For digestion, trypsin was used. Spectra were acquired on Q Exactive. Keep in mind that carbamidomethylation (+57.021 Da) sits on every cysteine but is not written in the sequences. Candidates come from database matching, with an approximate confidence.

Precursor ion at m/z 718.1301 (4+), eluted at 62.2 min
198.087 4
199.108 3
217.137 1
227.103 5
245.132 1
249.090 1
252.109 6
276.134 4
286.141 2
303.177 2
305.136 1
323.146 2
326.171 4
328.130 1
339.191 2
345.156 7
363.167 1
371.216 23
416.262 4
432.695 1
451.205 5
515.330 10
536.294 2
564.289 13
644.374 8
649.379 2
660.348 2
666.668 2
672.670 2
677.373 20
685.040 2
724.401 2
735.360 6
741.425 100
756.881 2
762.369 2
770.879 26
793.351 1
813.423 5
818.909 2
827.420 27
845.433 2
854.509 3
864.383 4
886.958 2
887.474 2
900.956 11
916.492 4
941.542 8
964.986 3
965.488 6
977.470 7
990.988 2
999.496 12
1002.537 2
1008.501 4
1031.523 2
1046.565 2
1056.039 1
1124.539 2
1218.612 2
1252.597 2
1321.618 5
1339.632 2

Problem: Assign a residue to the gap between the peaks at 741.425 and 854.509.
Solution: For a gap of 113.084, the match is leucine or isoleucine (L/I), with residue mass 113.084.

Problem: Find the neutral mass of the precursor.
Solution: 2868.491 Da, from (m/z − 1.00728) × 4.

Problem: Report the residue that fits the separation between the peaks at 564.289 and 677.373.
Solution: The distance between the peaks is 113.084, which fits the residue mass of leucine or isoleucine (L/I), 113.084.

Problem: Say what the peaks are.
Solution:
- y2, 303.177
- y3, 416.262
- y4, 515.330
- y5, 644.374
- y6, 741.425
- y6^2, 371.216
- y7, 854.509
- y8, 941.542
- b2, 252.109
- b3, 323.146
- b4, 451.205
- b5, 564.289
- b6, 677.373
- b6^2, 339.191
- b9, 1002.537
- b11, 1218.612
- b13^2, 735.360
- b14^2, 770.879
- b15^2, 827.420
- b16^2, 900.956
- b17^2, 964.986
- b18^2, 1008.501
- b18^3, 672.670
- y6-17, 724.401
- b3-18, 305.136
- b6-17, 660.348
- b14-17^2, 762.369
- b15-17^2, 818.909
- b18-18^2, 999.496
- b19-18^2, 1056.039
- a5, 536.294
- a6, 649.379
- PE-28 internal, 199.108
- PE internal, 227.103
- FQ internal, 276.134
- PID internal, 326.171
- FQS-18 internal, 345.156
- FQS internal, 363.167
- b17^2 13C, 965.488

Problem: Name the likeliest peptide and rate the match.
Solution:
  HNAQLLPIDSEHNAIFQSLPEVIQR (99%)

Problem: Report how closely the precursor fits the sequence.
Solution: By calculation the m/z is 718.1293, which means an error of +1.1 ppm.

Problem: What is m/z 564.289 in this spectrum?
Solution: The identity of the m/z 564.289 peak is b5: the first 5 residues (HNAQL), charge 1+.

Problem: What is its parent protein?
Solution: 1-deoxy-D-xylulose 5-phosphate reductoisomerase (dxr, Q7N8P3), residues 142 to 166.

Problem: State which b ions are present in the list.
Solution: b2, b3, b4, b5, b6, b9, b11, b13, b14, b15, b16, b17 and b18.